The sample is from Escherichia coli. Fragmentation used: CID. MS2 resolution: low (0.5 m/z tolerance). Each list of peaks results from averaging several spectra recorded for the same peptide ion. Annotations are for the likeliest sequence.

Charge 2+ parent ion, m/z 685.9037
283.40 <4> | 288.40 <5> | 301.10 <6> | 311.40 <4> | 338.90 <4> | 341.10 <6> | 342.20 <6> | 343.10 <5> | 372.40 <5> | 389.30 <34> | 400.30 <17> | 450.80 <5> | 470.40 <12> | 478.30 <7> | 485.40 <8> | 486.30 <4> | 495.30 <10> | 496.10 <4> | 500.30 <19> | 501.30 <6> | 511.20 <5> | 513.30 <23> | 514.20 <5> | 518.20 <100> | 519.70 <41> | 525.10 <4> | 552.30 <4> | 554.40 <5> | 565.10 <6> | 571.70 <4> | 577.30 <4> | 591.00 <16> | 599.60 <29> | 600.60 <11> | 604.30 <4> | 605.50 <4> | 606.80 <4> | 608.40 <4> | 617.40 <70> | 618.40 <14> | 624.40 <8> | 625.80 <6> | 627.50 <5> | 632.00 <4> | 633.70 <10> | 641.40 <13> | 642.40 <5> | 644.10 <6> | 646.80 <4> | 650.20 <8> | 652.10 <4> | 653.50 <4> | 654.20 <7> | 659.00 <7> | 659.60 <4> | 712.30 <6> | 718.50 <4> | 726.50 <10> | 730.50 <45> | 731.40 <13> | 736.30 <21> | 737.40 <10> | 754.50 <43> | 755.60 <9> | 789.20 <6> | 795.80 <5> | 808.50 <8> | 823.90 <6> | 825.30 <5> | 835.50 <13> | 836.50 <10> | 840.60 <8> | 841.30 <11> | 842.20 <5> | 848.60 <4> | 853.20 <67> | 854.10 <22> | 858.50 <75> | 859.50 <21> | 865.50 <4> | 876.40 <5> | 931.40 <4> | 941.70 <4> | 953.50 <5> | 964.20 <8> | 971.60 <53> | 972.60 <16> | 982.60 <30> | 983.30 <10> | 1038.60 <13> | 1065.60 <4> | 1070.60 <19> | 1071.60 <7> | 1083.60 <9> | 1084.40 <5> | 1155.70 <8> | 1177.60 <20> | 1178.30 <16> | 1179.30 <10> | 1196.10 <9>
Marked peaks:
y3 389.30
y4 518.20
y5 617.40
y6 730.50
y7 858.50
y8 971.60
y9 1070.60
b3 301.10
b4 400.30
b5 513.30
b6 641.40
b7 754.50
b9 982.60
b10 1083.60
y4-H2O 500.30
y10-H2O^2 591.00
b5-H2O 495.30
b6-NH3 624.40
b8-H2O 835.50
b10-H2O 1065.60
a5 485.40
a7 726.50
b5-H2O iso1 496.10
b5 iso1 514.20
y5 iso1 618.40
b6 iso1 642.40
y6 iso1 731.40
b7 iso1 755.60
y7 iso1 859.50
y8 iso1 972.60
y9 iso1 1071.60
b10 iso1 1084.40
Best hit: ATQVLQLVETLR
Conf.: confident
Modified residues: none; Monoisotopic mass: 1369.7929 Da; Matched intensity: 55%; Cleavages seen: 8 of 11; Protein match: Biosynthetic arginine decarboxylase (speA, P21170); Location: 247-258; Residues the ladder does not order: A1-Q3, L11-R12